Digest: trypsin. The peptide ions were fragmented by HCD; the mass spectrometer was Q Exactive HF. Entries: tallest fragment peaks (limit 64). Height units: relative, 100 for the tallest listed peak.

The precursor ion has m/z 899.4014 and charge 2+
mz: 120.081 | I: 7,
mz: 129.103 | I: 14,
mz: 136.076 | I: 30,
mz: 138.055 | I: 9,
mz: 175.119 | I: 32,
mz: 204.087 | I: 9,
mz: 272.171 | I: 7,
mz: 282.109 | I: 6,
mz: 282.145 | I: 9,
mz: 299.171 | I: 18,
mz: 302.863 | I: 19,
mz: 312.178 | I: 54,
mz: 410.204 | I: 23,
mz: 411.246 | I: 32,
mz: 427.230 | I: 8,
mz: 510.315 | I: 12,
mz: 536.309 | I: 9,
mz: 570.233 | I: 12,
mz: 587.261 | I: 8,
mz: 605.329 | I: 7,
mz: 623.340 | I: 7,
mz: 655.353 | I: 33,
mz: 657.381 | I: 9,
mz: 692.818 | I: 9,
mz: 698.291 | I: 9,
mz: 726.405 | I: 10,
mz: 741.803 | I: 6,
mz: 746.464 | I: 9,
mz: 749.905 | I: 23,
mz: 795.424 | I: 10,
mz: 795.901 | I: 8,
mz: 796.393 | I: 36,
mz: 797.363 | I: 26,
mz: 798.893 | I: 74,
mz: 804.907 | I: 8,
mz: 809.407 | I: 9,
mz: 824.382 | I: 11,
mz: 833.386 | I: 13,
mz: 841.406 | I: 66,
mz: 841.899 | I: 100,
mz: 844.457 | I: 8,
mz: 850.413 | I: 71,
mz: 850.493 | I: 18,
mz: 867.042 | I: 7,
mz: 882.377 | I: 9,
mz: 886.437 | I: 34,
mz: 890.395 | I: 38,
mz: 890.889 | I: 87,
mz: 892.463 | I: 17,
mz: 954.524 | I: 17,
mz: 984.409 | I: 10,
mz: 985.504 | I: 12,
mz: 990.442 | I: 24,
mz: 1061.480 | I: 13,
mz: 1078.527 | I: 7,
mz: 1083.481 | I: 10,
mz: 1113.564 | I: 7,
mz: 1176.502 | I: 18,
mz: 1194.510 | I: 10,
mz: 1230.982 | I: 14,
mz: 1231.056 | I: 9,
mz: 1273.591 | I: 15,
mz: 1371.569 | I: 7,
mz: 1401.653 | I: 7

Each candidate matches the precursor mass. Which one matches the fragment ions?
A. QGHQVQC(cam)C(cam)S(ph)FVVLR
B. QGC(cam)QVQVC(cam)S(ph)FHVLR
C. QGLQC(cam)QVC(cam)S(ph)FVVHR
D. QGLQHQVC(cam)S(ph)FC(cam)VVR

C; QGLQC(cam)QVC(cam)S(ph)FVVHR.

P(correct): 99%
Identified fragments:
y1: 175.119
y2: 312.178
y3: 411.246
y4: 510.315
y5: 657.381
y6: 824.382
y7: 984.409
y8: 1083.481
y10: 1371.569
b3: 299.171
b4: 427.230
b5: 587.261
y6-H3PO4: 726.405
y7-H3PO4: 886.437
y8-H3PO4: 985.504
y9-H3PO4: 1113.564
y9-NH3: 1194.510
y10-H3PO4: 1273.591
y11-H3PO4: 1401.653
y11-NH3^2: 741.803
b3-NH3: 282.145
b4-NH3: 410.204
b5-NH3: 570.233
b6-NH3: 698.291
b7-NH3: 797.363
p-H3PO4^2: 850.413
p-H2O^2: 890.395
p-NH3^2: 890.889
Imm-F: 120.081